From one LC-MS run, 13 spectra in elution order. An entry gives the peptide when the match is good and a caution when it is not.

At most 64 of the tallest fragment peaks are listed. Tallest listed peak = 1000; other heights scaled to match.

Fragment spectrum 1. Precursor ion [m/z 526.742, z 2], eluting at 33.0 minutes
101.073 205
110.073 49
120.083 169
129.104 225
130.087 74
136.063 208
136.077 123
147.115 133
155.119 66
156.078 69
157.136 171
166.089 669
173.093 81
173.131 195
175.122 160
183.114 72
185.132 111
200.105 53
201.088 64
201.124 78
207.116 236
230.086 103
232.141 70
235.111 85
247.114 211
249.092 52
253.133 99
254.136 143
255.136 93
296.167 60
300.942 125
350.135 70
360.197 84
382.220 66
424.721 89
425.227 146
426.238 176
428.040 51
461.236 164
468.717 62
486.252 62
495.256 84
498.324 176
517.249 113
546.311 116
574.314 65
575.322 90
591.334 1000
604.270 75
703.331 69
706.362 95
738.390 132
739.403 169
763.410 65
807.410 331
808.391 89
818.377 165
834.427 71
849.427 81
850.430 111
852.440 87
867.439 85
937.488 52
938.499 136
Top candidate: SFDVEDGQR, 70%
Matched peaks: 120.083 is Imm-F; 175.122 is y1; 207.116 is a2; 235.111 is b2; 350.135 is b3; 360.197 is y3; 604.270 is y5; 703.331 is y6; 818.377 is y7

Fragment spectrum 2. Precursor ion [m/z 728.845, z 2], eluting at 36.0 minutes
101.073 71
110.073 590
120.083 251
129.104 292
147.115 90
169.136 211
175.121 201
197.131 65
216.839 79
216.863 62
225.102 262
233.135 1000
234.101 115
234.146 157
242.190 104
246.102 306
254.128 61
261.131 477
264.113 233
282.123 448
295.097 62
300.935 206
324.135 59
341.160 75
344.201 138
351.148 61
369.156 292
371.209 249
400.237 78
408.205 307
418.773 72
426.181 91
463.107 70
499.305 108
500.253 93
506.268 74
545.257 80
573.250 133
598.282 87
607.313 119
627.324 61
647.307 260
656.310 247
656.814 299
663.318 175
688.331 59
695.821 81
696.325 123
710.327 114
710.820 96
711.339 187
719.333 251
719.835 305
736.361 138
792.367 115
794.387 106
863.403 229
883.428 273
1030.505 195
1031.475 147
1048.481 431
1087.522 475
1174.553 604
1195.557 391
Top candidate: M[Oxidation]LFGQAEYEHSK as its M+1 isotope, 99%
Intensity explained: 45%
Matched peaks: 101.073 is Imm-Q; 110.073 is Imm-H; 120.083 is Imm-F; 129.104 is y1-H2O; 147.115 is y1; 197.131 is b2-CH4SO; 233.135 is a2; 234.146 is y2; 261.131 is b2; 344.201 is b3-CH4SO; 371.209 is y3; 408.205 is b3; 500.253 is y4; 598.282 is y10++; 663.318 is y5; 719.333 is prec-H2O++; 719.835 is prec-NH3++; 792.367 is y6; 863.403 is y7; 1048.481 is y9; 1195.557 is y10
Probable second peptide in the scan: GSHSGFFETTTER (2+, m/z 728.33): 175.121 is y1; 282.123 is b3; 369.156 is b4; 426.181 is b5; 506.268 is y4; 573.250 is b6; 607.313 is y5; 736.361 is y6; 883.428 is y7; 1030.505 is y8; 1087.522 is y9; 1174.553 is y10

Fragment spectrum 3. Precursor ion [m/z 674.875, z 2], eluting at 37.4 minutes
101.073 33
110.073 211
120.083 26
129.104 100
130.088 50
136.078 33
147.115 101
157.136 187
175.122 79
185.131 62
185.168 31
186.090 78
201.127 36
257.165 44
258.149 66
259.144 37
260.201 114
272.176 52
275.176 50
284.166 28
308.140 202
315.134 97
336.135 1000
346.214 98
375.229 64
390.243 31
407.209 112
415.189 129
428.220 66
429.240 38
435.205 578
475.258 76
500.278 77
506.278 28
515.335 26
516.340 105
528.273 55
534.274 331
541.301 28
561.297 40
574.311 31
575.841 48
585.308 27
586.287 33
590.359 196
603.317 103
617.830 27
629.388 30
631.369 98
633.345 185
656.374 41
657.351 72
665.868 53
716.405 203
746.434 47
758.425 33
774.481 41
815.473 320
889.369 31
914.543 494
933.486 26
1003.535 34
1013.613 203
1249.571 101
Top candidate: TN[Ammonia-loss]HVVVIQEAQK, 75%
Matched peaks: 101.073 is Imm-Q; 110.073 is Imm-H; 129.104 is y1-H2O; 130.088 is y1-NH3; 147.115 is y1; 257.165 is y2-H2O; 258.149 is y2-NH3; 275.176 is y2; 308.140 is a3; 336.135 is b3; 346.214 is y3; 407.209 is a4; 429.240 is b8-NH3++; 435.205 is b4; 475.258 is y4; 506.278 is a5; 534.274 is b5; 575.841 is y10++; 585.308 is y5-H2O; 586.287 is y5-NH3; 603.317 is y5; 633.345 is b6; 665.868 is prec-H2O++; 716.405 is y6; 746.434 is b7; 815.473 is y7; 914.543 is y8; 1003.535 is b9; 1013.613 is y9

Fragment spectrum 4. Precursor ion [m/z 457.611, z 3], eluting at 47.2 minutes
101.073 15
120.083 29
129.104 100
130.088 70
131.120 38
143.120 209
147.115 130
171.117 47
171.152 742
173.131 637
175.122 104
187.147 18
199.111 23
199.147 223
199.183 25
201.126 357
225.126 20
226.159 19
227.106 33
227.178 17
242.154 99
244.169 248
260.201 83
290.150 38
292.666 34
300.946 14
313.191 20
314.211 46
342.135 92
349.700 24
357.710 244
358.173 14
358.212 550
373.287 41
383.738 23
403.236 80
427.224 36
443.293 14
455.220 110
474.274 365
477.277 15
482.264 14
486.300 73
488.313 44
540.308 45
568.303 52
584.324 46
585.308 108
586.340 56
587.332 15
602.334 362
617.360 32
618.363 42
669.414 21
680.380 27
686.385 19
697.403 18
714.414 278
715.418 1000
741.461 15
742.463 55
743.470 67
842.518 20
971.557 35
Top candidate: VVSIEDKIPELK as its M+1 isotope, 75%
Matched peaks: 129.104 is y1-H2O; 130.088 is y1-NH3; 147.115 is y1; 171.152 is a2; 199.147 is b2; 260.201 is y2; 477.277 is y8-H2O++; 486.300 is y4; 586.340 is y10++; 842.518 is y7; 971.557 is y8

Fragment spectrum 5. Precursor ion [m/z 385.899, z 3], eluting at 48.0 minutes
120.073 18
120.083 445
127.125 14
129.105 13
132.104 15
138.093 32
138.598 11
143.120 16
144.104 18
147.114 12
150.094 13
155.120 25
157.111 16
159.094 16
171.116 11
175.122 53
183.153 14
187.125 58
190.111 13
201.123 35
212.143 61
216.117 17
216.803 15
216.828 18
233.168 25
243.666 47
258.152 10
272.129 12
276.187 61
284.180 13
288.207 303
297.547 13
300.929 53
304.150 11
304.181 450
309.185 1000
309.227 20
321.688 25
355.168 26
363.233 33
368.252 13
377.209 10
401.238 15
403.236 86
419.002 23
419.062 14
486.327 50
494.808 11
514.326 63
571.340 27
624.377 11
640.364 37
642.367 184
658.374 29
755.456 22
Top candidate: RFPIGS[Dehydrated]IDIR, 70%; alternatively RFPIGSID[Dehydrated]IR, 15%
Localization is not certain.
Matched peaks for the first candidate: 120.083 is Imm-F; 143.120 is int(IG-CO); 157.111 is y1-H2O; 171.116 is int(IG); 175.122 is y1; 201.123 is b3++; 276.187 is a2; 288.207 is y2; 304.181 is b2; 321.688 is y6++; 355.168 is int(GS[Dehydrated]ID); 401.238 is b3; 403.236 is y3; 486.327 is a4; 514.326 is b4; 571.340 is b5; 640.364 is b6; 642.367 is y6; 755.456 is y7

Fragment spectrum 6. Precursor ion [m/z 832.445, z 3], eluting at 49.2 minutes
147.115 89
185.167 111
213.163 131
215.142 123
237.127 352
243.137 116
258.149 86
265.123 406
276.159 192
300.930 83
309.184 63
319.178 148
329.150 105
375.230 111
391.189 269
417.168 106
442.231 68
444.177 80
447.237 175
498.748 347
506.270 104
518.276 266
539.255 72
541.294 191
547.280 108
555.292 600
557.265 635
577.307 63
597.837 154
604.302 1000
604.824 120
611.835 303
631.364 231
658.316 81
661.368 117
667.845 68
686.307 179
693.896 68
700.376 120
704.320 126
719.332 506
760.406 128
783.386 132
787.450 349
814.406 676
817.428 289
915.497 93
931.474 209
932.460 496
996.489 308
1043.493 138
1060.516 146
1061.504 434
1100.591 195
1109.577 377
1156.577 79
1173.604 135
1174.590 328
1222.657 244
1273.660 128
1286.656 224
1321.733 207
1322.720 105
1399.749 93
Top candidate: LSSVQHSEQILVLEN[Deamidated]GELAQSGR, 98%
Intensity explained: 39%
Matched peaks: 319.178 is y3; 447.237 is y4; 498.748 is b9++; 518.276 is y5; 555.292 is b10++; 611.835 is b11++; 631.364 is y6; 661.368 is b12++; 760.406 is y7; 817.428 is y8; 932.460 is y9; 996.489 is b9; 1043.493 is y10-H2O; 1061.504 is y10; 1109.577 is b10; 1156.577 is y11-H2O; 1174.590 is y11; 1222.657 is b11; 1273.660 is y12; 1321.733 is b12

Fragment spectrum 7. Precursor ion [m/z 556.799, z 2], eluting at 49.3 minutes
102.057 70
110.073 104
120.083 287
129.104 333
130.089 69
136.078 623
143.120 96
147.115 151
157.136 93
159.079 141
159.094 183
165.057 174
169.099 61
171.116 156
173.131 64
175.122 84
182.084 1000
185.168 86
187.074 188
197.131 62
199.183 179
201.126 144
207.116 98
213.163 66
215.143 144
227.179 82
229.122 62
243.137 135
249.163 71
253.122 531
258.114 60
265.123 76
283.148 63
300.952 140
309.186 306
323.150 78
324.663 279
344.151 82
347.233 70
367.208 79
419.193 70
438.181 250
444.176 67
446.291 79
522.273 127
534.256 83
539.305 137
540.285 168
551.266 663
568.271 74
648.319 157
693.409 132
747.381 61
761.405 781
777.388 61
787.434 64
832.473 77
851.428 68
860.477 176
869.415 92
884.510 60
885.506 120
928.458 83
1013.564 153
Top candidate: NAHDLPIVAY, 99%
Intensity explained: 50%
Matched peaks: 110.073 is Imm-H; 136.078 is Imm-Y; 143.120 is int(VA-CO); 171.116 is int(VA); 182.084 is y1; 185.168 is int(IV-CO); 201.126 is int(DL-CO); 213.163 is int(IV); 229.122 is int(DL); 253.122 is y2; 323.150 is b3; 324.663 is b6++; 438.181 is b4; 551.266 is b5; 648.319 is b6; 761.405 is b7; 860.477 is b8

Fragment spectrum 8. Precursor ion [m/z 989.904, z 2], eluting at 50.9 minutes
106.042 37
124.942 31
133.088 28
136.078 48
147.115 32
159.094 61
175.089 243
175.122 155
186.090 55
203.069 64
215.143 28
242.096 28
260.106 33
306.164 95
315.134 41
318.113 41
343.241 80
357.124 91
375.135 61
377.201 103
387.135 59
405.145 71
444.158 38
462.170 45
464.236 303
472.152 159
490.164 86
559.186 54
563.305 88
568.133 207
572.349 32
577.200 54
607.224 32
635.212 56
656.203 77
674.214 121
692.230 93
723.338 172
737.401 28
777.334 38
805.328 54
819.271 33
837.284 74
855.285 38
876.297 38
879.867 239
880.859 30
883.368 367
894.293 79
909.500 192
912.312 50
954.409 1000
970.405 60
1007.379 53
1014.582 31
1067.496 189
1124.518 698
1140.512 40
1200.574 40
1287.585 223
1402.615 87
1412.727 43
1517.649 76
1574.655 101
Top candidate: SDW[Oxidation]GDDYGIAC[Carbamidomethyl]C[Carbamidomethyl]VSAMR, 75%
Matched peaks: 136.078 is Imm-Y; 159.094 is Imm-W; 175.122 is y1; 203.069 is b2; 260.106 is int(W[Oxidation]G); 306.164 is y2; 318.113 is int(DW[Oxidation]); 375.135 is int(DW[Oxidation]G); 377.201 is y3; 387.135 is b3-H2O; 405.145 is b3; 444.158 is b4-H2O; 462.170 is b4; 464.236 is y4; 490.164 is int(DW[Oxidation]GD); 559.186 is b5-H2O; 563.305 is y5; 577.200 is b5; 674.214 is b6-H2O; 692.230 is b6; 723.338 is y6; 837.284 is b7-H2O; 855.285 is b7; 879.867 is y15-H2O++; 883.368 is y7; 894.293 is b8-H2O; 912.312 is b8; 954.409 is y8; 1007.379 is b9-H2O; 1067.496 is y9; 1124.518 is y10; 1287.585 is y11; 1402.615 is y12; 1517.649 is y13; 1574.655 is y14

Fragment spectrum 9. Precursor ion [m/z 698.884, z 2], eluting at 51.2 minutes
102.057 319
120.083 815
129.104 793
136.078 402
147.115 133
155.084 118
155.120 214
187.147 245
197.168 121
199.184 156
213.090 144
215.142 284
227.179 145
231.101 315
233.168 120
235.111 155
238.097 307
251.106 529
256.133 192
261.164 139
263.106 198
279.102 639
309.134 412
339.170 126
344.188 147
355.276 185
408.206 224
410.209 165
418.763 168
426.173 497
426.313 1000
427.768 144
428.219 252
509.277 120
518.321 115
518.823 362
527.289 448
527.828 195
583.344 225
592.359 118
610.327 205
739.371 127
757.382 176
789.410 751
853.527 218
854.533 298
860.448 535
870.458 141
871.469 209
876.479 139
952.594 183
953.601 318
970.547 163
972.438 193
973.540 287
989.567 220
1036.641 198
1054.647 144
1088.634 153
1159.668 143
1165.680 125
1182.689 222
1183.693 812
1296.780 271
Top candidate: [Carbamyl]-GHAVITELTGEVK, 35%
Matched peaks: 102.057 is Imm-E; 129.104 is y1-H2O; 147.115 is y1; 238.097 is b2; 309.134 is b3; 408.206 is b4; 876.479 is y8; 989.567 is y9; 1088.634 is y10; 1159.668 is y11

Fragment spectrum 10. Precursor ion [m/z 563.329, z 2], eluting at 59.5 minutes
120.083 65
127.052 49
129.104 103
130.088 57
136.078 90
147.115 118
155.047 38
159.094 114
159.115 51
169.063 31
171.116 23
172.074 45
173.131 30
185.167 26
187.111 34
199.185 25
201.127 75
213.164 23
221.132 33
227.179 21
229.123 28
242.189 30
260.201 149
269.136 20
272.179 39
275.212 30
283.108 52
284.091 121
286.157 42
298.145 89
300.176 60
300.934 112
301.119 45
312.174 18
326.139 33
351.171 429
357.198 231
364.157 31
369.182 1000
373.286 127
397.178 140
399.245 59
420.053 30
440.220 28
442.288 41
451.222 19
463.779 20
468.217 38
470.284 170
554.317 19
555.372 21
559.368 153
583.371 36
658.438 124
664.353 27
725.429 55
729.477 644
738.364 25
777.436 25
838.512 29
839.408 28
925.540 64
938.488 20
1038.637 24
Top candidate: AD[Dehydrated]DIAVWLLK, 75%; alternatively ADD[Dehydrated]IAVWLLK, 15%
Localization is not certain.
Matched peaks for the first candidate: 129.104 is y1-H2O; 130.088 is y1-NH3; 147.115 is y1; 159.094 is Imm-W; 169.063 is b2; 242.189 is y2-H2O; 260.201 is y2; 284.091 is b3; 326.139 is int(D[Dehydrated]DI); 357.198 is int(AVW); 369.182 is a4; 373.286 is y3; 397.178 is b4; 399.245 is int(VWL); 440.220 is a5; 468.217 is b5; 470.284 is int(IAVW); 554.317 is prec-H2O++; 559.368 is y4; 658.438 is y5; 729.477 is y6

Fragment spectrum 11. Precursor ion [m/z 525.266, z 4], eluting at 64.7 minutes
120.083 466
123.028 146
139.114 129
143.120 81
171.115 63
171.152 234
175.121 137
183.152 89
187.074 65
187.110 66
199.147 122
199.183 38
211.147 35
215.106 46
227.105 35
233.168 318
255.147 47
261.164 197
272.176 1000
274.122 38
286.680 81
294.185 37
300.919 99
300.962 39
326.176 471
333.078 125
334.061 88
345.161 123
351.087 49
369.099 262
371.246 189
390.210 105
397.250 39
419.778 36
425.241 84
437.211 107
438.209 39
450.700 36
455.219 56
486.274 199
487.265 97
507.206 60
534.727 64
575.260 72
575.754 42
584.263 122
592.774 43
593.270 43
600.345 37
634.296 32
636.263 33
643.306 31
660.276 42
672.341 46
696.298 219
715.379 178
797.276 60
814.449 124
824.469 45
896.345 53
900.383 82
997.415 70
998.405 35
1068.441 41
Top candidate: FLEPIDVVVADGFGEDVPR with an aluminium ion in place of three protons (+23.958 Da) (unlocalised), 90%
Matched peaks: 120.083 is Imm-F; 143.120 is int(VA-CO); 171.115 is int(VA); 171.152 is int(VV-CO); 175.121 is y1; 183.152 is int(PI-CO); 187.074 is int(AD); 187.110 is int(DV-CO); 199.147 is int(VV); 211.147 is int(PI); 215.106 is int(DV); 227.105 is int(EP); 233.168 is a2; 255.147 is y2-NH3; 261.164 is b2; 272.176 is y2; 326.176 is int(PID); 371.246 is y3; 390.210 is b3; 450.700 is y8++; 455.219 is int(EPID); 486.274 is y4; 487.265 is b4; 534.727 is y10-H2O++; 584.263 is y11-H2O++; 593.270 is y11++; 600.345 is b5; 634.296 is y12-NH3++; 696.298 is y6; 715.379 is b6; 814.449 is b7; 900.383 is y8; 997.415 is y9-H2O; 998.405 is y9-NH3; 1068.441 is y10-H2O

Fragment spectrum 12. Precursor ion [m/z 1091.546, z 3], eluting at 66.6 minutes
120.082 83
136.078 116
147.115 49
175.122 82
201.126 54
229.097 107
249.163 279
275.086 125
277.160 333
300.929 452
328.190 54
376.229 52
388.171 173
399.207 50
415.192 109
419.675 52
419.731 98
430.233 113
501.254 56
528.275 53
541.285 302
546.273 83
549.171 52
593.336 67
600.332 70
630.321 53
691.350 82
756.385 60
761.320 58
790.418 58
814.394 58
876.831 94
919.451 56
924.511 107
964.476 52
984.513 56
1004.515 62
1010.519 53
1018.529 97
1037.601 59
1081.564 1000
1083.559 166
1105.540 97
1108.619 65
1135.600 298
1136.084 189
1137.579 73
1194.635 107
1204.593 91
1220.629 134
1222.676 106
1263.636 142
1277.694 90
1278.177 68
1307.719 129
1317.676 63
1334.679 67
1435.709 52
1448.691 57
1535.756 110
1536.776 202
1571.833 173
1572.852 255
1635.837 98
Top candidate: YLVGEEVEVDAIC[Carbamidomethyl]DGTDVLIPGIMEHIER as its M+1 isotope, 90%
Intensity explained: 40%
Matched peaks: 136.078 is Imm-Y; 175.122 is y1; 249.163 is a2; 277.160 is b2; 328.190 is int(VEV); 376.229 is b3; 415.192 is int(VGEE); 541.285 is y9++; 691.350 is b6; 790.418 is b7; 814.394 is y6; 919.451 is b8; 984.513 is y8; 1018.529 is b9; 1081.564 is y9; 1194.635 is y10; 1204.593 is b11; 1307.719 is y11; 1317.676 is b12; 1448.691 is y26++

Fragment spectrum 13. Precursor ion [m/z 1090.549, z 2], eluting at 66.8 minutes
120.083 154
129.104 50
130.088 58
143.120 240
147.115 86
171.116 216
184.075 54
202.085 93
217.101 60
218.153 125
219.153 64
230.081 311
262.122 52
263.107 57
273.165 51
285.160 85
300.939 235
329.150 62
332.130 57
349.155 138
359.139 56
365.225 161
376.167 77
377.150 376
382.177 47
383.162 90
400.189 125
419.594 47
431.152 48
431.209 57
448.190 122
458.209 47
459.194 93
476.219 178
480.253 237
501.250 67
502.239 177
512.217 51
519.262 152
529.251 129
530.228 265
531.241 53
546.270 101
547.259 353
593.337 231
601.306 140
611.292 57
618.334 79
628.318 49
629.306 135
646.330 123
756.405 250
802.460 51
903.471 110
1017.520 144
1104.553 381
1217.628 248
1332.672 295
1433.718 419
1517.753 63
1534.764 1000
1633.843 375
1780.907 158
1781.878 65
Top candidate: AVNN[Deamidated]FVTTDLSNFYLDFAK, 65%; alternatively AVN[Deamidated]NFVTTDLSNFYLDFAK, 30%
Localization is not certain.
Matched peaks for the first candidate: 120.083 is Imm-F; 129.104 is y1-H2O; 130.088 is y1-NH3; 143.120 is a2; 147.115 is y1; 171.116 is b2; 184.075 is int(SN-H2O); 202.085 is int(SN); 218.153 is y2; 230.081 is int(NN[Deamidated]); 262.122 is int(NF); 263.107 is int(N[Deamidated]F); 285.160 is b3; 329.150 is int(VNN[Deamidated]); 349.155 is int(SNF); 365.225 is y3; 377.150 is int(NN[Deamidated]F); 382.177 is b4-H2O; 383.162 is b4-NH3; 400.189 is b4; 476.219 is int(VNN[Deamidated]F); 480.253 is y4; 519.262 is a5; 529.251 is b5-H2O; 530.228 is b5-NH3; 547.259 is b5; 593.337 is y5; 618.334 is a6; 628.318 is b6-H2O; 629.306 is b6-NH3; 646.330 is b6; 756.405 is y6; 903.471 is y7; 1017.520 is y8; 1104.553 is y9; 1332.672 is y11; 1433.718 is y12; 1517.753 is y13-NH3; 1534.764 is y13; 1633.843 is y14; 1780.907 is y15

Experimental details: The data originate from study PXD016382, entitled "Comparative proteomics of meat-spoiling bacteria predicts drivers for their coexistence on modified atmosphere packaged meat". Sample conditions: material: bacterial cells; medium: meat simulation medium; time: exponential growth phase. The digest was prepared with trypsin. Tandem mass spectra were obtained on Q Exactive HF-X by means of HCD fragmentation.